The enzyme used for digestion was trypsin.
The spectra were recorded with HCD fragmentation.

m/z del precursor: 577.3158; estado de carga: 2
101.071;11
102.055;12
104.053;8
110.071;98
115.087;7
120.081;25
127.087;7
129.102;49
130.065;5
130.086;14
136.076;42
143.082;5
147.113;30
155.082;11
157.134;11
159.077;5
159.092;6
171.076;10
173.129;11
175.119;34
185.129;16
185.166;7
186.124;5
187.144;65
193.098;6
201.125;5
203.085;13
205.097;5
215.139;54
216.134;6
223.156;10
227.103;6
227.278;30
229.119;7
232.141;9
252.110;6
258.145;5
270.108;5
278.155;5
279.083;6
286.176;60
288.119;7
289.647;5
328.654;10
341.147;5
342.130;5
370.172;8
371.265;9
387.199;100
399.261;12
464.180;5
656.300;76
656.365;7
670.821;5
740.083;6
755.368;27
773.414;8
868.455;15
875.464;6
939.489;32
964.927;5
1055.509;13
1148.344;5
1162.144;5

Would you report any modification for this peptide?
No, nothing to report.

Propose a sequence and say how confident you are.
TLAIVPGDPDR (confidence 0.99)

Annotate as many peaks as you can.
y1 175.119 | y3 387.199 | y6 656.300 | y6²⁺ 328.654 | y7 755.368 | y8 868.455 | y9 939.489 | b2 215.139 | b3 286.176 | b4 399.261 | y3-NH3 370.172 | a2 187.144 | a4 371.265 | internal PG-CO 127.087 | internal PG 155.082 | internal LA-CO 157.134 | internal LA 185.129 | internal PGD 270.108

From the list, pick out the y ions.
y1, y3, y6, y7, y8 and y9.

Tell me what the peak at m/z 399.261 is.
That peak, m/z 399.261, is b4: the first 4 residues (TLAI), charge 1+.

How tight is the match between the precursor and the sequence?
Calculated m/z: 577.3142; error: +2.7 ppm.